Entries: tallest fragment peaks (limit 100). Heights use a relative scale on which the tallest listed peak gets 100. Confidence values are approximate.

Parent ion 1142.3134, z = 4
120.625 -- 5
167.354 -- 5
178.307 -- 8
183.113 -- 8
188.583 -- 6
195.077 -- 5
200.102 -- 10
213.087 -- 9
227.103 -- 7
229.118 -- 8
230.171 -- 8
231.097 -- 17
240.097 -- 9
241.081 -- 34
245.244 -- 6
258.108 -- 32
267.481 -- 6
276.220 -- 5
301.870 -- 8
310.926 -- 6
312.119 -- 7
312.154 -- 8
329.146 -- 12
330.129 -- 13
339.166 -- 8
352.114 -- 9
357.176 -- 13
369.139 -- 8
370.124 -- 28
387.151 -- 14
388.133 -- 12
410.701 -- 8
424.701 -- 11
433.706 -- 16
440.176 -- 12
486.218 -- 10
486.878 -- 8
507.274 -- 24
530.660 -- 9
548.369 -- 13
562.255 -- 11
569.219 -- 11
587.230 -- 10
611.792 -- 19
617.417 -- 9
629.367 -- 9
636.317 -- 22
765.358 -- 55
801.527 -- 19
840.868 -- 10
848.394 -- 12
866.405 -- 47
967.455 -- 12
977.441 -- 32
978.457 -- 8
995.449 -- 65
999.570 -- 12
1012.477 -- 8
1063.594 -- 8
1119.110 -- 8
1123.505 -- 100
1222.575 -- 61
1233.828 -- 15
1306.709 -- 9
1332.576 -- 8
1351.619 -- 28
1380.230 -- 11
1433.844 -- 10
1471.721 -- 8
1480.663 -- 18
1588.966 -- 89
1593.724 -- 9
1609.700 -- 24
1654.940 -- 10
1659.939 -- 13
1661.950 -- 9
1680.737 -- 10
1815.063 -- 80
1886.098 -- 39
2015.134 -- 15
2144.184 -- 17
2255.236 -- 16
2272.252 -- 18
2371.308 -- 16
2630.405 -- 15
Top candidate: [TMTpro]-SDEETEQVEEEAQEEEVQEEAPEPEEK[TMTpro]PRPK[TMTpro]
Estimated probability: 0.99
Chemical formula: C174[13C]21H308N42[15N]6O76 | Calculated mass: 4565.2238 Da | Mass error: +0.1 ppm | Matched intensity: 73% | Bonds covered: 21 of 30 | Protein: Isoform B3e17 of Troponin T, fast skeletal muscle (Tnnt3, Q9QZ47-10) | Residues: 2-32 | Species: Mus musculus
Ion assignments: 200.10 (internal AQ), 213.09 (internal ET-H2O), 227.10 (internal PE), 229.12 (internal VE), 231.10 (internal ET), 240.10 (internal EQ-H2O), 258.11 (internal EQ), 312.12 (internal EEA-H2O), 329.15 (internal EAQ), 330.13 (internal EEA), 339.17 (internal EQV-H2O), 357.18 (internal EQV), 369.14 (internal QEE-H2O), 370.12 (internal EEE-H2O), 387.15 (internal QEE), 388.13 (internal EEE), 486.22 (internal EQVE), 507.27 (b2), 548.37 (y2), 617.42 (y5^2), 629.37 (y11^3), 636.32 (b3), 765.36 (b4), 801.53 (y4), 848.39 (b5-H2O), 866.41 (b5), 967.46 (a6), 977.44 (b6-H2O), 995.45 (b6), 1063.59 (y13-H2O^2), 1123.51 (b7), 1222.58 (b8), 1233.83 (y5), 1351.62 (b9), 1480.66 (b10), 1588.97 (y8), 1609.70 (b11), 1680.74 (b12), 1815.06 (y10), 1886.10 (y11), 2015.13 (y12), 2144.18 (y13), 2272.25 (y14), 2371.31 (y15)

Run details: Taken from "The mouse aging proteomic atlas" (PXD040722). Organism: Mus musculus. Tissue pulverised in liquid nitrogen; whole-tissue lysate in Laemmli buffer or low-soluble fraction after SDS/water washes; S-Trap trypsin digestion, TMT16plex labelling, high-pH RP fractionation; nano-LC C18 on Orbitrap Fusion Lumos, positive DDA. The sample: strain: C57BL/6J; genotype: wild type; mixed in run: ages 6, 15, 24 and 30 months. Digestion protease: trypsin. For these measurements the instrument was Orbitrap Fusion Lumos.